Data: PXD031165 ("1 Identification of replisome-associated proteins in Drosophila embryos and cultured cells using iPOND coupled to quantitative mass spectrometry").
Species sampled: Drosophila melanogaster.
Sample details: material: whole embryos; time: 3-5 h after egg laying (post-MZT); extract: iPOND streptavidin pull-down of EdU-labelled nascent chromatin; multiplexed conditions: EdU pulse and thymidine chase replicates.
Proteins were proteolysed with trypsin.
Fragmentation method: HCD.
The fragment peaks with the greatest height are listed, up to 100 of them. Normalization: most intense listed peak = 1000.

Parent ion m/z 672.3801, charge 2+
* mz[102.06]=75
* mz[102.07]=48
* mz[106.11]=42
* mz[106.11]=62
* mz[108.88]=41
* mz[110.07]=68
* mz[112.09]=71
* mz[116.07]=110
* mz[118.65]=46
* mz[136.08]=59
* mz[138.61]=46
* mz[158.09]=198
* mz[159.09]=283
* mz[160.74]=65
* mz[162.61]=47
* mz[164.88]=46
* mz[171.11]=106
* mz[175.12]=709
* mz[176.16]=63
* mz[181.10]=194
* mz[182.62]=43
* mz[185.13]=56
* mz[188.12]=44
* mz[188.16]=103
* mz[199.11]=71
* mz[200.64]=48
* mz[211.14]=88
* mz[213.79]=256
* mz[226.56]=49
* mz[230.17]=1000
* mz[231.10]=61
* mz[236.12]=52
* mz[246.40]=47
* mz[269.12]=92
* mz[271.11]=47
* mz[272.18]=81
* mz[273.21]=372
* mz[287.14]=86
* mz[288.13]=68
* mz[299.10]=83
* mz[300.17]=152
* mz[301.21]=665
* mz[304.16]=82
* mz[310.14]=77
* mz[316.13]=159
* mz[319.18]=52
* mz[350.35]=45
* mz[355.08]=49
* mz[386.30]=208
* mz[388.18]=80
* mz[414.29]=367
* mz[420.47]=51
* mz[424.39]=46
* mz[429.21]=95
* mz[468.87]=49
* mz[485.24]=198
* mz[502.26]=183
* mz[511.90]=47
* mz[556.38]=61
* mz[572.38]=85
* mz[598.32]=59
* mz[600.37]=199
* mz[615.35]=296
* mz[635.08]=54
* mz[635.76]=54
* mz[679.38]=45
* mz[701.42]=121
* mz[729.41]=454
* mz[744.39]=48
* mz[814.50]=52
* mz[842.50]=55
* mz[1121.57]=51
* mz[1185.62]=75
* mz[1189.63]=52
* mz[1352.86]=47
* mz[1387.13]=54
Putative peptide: [TMT6plex]-AIWELPTER
Conf.: very high, 99%
Bond coverage: 7 of 8
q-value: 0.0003
Observed mass: 1342.746 Da
Specificity: one end was not made by the enzyme
Peak identities: 175.12 is y1, 304.16 is y2, 502.26 is y4, 615.35 is y5, 744.39 is y6, 301.21 is b1, 414.29 is b2, 600.37 is b3, 729.41 is b4, 842.50 is b5, 158.09 is y1-NH3, 287.14 is y2-NH3, 388.18 is y3-NH3, 485.24 is y4-NH3, 598.32 is y5-NH3, 273.21 is a1, 386.30 is a2, 572.38 is a3, 701.42 is a4, 814.50 is a5, 171.11 is internal PT-CO, 181.10 is internal PT-H2O, 199.11 is internal PT, 211.14 is internal LP, 231.10 is internal TE, 272.18 is internal IW-CO, 288.13 is internal WE-CO, 300.17 is internal IW, 316.13 is internal WE, 429.21 is internal IWE, 102.06 is immonium E, 112.09 is immonium R-NH3, 159.09 is immonium W, 230.17 is intact tag